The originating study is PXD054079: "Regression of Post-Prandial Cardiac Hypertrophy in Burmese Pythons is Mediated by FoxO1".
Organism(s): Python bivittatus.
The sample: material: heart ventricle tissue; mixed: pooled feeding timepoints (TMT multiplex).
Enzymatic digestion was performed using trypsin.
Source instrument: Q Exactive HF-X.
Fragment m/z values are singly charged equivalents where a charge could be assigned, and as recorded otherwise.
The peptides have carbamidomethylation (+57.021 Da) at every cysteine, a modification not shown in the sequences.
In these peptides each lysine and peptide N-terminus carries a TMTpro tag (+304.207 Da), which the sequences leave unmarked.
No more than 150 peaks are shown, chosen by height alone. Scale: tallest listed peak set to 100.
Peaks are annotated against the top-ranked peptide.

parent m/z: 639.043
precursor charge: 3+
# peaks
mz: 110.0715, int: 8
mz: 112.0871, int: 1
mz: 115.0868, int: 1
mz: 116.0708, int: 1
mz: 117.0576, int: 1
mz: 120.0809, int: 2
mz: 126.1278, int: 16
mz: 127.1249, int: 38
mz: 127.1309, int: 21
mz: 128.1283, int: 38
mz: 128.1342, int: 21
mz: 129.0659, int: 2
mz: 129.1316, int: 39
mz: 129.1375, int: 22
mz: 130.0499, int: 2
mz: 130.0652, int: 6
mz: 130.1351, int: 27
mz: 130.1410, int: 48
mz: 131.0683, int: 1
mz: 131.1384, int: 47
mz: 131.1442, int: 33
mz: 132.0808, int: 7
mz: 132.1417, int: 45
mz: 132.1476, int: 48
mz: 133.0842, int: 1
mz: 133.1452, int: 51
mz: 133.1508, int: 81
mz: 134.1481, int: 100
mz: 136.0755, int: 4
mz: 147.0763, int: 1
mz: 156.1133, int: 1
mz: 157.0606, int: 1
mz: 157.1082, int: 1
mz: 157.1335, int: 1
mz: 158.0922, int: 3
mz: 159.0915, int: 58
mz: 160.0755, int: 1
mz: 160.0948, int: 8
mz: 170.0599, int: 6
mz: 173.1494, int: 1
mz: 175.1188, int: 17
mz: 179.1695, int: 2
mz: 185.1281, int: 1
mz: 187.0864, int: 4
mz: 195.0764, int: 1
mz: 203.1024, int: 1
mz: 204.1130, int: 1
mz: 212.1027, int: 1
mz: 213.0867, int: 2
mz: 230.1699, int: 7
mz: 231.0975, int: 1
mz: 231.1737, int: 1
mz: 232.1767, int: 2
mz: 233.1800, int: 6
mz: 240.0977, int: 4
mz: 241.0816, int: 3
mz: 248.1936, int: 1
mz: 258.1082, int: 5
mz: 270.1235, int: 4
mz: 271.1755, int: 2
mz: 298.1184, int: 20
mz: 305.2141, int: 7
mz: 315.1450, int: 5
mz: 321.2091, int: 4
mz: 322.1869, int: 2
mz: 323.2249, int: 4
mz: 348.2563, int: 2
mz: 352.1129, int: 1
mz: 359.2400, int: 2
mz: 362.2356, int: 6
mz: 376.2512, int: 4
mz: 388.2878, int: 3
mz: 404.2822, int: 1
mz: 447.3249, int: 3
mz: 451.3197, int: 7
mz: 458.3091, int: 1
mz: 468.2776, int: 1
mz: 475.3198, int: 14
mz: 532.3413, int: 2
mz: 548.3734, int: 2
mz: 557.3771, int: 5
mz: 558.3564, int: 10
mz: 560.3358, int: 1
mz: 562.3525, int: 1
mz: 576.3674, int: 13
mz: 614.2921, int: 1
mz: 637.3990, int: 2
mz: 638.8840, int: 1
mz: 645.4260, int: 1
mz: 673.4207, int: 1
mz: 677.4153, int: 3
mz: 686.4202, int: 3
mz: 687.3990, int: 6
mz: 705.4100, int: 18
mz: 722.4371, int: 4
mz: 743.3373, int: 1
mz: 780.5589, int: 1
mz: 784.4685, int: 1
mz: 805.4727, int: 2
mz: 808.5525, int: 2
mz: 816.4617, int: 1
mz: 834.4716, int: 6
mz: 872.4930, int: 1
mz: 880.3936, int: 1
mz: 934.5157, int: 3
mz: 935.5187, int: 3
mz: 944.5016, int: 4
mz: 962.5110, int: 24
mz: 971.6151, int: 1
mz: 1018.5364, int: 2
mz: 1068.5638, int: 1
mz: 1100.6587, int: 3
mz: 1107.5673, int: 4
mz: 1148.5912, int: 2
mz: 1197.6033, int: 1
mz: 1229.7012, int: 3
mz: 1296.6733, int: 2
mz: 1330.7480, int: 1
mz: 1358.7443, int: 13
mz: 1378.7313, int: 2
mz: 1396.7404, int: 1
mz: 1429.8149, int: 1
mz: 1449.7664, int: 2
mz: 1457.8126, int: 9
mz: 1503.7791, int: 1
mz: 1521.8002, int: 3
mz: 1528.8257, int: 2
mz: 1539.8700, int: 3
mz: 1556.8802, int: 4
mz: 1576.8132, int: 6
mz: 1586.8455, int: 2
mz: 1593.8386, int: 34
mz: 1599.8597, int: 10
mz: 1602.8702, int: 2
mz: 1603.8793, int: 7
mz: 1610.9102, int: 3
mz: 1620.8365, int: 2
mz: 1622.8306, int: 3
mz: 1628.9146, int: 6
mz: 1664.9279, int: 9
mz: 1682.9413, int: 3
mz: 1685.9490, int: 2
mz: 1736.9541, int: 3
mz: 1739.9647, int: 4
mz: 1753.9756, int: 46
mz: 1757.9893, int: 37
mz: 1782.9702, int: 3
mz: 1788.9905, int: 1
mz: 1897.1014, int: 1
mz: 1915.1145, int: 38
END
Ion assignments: 175.1188 -> y1+; 359.2400 -> y3+; 458.3091 -> y4+; 557.3771 -> y5+; 686.4202 -> y6+; 944.5016 -> y8+; 1107.5673 -> y9+; 1539.8700 -> y10+; 376.2512 -> b1+; 808.5525 -> b2+; 971.6151 -> b3+; 1100.6587 -> b4+; 1229.7012 -> b5+; 1358.7443 -> b6+; 1457.8126 -> b7+; 1556.8802 -> b8+; 157.1082 -> y1-H2O+; 158.0922 -> y1-NH3+; 271.1755 -> y2-NH3+; 348.2563 -> a1+; 780.5589 -> a2+; 1330.7480 -> a6+; 1429.8149 -> a7+; 1915.1145 -> parent+; 112.0871 -> immonium R-NH3; 136.0755 -> immonium Y; 305.2141 -> whole tag; 126.1278 -> reporter ion; 127.1249 -> reporter ion; 127.1309 -> reporter ion; 128.1283 -> reporter ion; 128.1342 -> reporter ion; 129.1316 -> reporter ion; 129.1375 -> reporter ion; 130.1351 -> reporter ion; 130.1410 -> reporter ion; 131.1384 -> reporter ion; 131.1442 -> reporter ion; 132.1417 -> reporter ion; 132.1476 -> reporter ion; 133.1452 -> reporter ion; 133.1508 -> reporter ion; 134.1481 -> reporter ion
Sequence: AKYEEEVVALR
Probability correct: 0.90
Formula: C74[13C]14H145N17[15N]4O25
Intensity explained: 60%
Bond coverage: 9 of 10
Protein match: Nestin (NES, A0A9F2R6X5)
Taxon: Python bivittatus
Observed mass: 1914.107 Da
Order not fixed by the main ion series: A9-L10